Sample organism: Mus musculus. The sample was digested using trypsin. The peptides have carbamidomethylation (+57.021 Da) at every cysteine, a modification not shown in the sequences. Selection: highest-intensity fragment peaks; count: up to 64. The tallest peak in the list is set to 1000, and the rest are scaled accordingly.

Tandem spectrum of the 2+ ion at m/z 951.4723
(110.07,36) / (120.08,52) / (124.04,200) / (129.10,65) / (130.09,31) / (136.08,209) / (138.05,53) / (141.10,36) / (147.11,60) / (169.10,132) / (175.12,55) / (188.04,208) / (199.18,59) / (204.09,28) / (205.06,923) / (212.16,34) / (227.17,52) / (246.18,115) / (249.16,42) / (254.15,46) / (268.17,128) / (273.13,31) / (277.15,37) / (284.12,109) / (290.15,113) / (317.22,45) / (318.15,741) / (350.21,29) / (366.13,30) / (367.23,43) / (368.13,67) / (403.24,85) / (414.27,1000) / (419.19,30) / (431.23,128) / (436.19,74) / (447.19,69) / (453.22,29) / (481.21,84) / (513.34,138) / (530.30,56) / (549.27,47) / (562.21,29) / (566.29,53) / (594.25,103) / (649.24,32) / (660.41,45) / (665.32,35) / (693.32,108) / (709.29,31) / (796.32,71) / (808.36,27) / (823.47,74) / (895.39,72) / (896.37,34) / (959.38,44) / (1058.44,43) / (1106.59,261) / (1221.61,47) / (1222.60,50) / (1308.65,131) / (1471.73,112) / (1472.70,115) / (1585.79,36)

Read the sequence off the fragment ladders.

The precursor has m/z 951.4723 and charge 2+, which gives a neutral mass of 1900.930 Da.

Reading the y ions from the C-terminus, with water plus a proton (19.018) as the start:
y1 147.11: +128.09 = K
y2 246.18: +99.07 = V
y3 317.22: +71.04 = A
y4 414.27: +97.05 = P
y5 513.34: +99.07 = V
y6 660.41: +147.07 = F
y7 823.47: +163.06 = Y
y? 1106.59: +283.12 = a gap, perhaps P + W
y? 1221.61: +115.02 = D
y? 1308.65: +87.04 = S
Gap between the last y ion and the whole peptide (MH+): 593.29 = a gap of unknown composition

b ions: N-terminus first, starting mass one proton (1.007):
b2 205.06: +204.05 = a gap, perhaps G + M(+15.99)
b3 318.15: +113.09 = L/I
b4 431.23: +113.08 = L/I

Joining the ladders at b 431.23 and y 1308.65: 163.06 = Y

Sequence with mass gaps: <204.05>LLYSD<283.12>YFVPAVK. L = Leu or Ile.

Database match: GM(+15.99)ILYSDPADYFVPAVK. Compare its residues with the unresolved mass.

The gap of 204.05 is GM(+15.99), calculated 204.057.
The gap of 283.12 is PAD, calculated 283.117.
Its calculated mass is 1900.928 Da, and the precursor gives 1900.930.

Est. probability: 99%
Fragment annotation:
m/z 120.08: Imm-F
m/z 129.10: y1-H2O+
m/z 130.09: y1-NH3+
m/z 136.08: Imm-Y
m/z 141.10: PA-CO internal
m/z 147.11: y1+
m/z 169.10: PA internal
m/z 199.18: IL-CO internal
m/z 205.06: b2+
m/z 227.17: IL internal
m/z 246.18: y2+
m/z 249.16: LY-CO internal
m/z 254.15: b3-CH4SO+
m/z 268.17: VPA internal
m/z 277.15: LY internal
m/z 284.12: DPA internal
m/z 290.15: a3+
m/z 317.22: y3+
m/z 318.15: b3+
m/z 366.13: YSD internal
m/z 367.23: b4-CH4SO+
m/z 403.24: a4+
m/z 414.27: y4+
m/z 431.23: b4+
m/z 447.19: PADY internal
m/z 513.34: y5+
m/z 530.30: b5-CH4SO+
m/z 594.25: PADYF internal
m/z 660.41: y6+
m/z 693.32: PADYFV internal
m/z 823.47: y7+
m/z 1106.59: y10+
m/z 1221.61: y11+
m/z 1222.60: y11+ M+1
m/z 1308.65: y12+